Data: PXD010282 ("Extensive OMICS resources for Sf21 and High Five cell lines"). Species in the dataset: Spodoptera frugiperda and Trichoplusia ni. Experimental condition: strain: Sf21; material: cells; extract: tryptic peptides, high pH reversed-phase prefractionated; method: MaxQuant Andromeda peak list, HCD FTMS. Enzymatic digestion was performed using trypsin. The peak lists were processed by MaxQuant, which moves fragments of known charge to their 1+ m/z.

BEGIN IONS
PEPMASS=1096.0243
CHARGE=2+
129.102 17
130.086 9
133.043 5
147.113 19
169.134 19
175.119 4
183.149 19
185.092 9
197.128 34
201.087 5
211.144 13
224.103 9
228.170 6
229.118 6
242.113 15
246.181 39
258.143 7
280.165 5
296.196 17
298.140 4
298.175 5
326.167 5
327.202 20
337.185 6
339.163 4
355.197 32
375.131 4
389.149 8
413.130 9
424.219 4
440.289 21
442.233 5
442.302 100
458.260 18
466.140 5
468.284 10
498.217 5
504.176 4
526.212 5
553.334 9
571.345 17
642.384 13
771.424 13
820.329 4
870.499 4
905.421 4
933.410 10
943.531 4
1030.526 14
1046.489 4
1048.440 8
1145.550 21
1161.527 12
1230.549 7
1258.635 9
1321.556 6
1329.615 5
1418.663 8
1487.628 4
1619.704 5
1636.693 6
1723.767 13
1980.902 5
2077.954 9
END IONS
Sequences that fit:
1) LPSGLSW(diox)C(cam)IDC(cam)VEAEPVVK - 0.90
Formula: C95H151N23O32S2; Theoretical neutral mass: 2190.0337 Da; Precursor error: +0.2 ppm; Backbone bonds with an ion: 16 of 18; Source protein: Thioredoxin domain-containing protein 17 (LOC118266698, A0A2H1VFA7); Residues: 36-54; Taxon: Spodoptera frugiperda; Neutral mass: 2190.034 Da
Annotation: 147.11 y1+, 246.18 y2+, 442.30 y4+, 571.35 y5+, 642.38 y6+, 771.42 y7+, 870.50 y8+, 1030.53 y9+, 1145.55 y10+, 1258.64 y11+, 1418.66 y12+, 1723.77 y14+, 1980.90 y17+, 2077.95 y18+, 211.14 b2+, 298.18 b3+, 355.20 b4+, 468.28 b5+, 933.41 b8+, 1046.49 b9+, 1161.53 b10+, 1321.56 b11+, 129.10 y1-H2O+, 130.09 y1-NH3+, 228.17 y2-H2O+, 553.33 y5-H2O+, 1619.70 y13-NH3+, 280.17 b3-H2O+, 337.19 b4-H2O+, 183.15 a2+, 327.20 a4+, 440.29 a5+, 905.42 a8+, 169.13 int(PV-CO), 185.09 int(PS), 197.13 int(PV), 201.09 int(EA), 224.10 int(PSG-H2O), 229.12 int(ID), 242.11 int(PSG), 258.14 int(SGL), 296.20 int(PVV), 298.14 int(AEP), 375.13 int(DC(cam)V), 389.15 int(C(cam)ID), 466.14 int(SW(diox)C(cam)), 504.18 int(DC(cam)VE), 133.04 imm C(cam)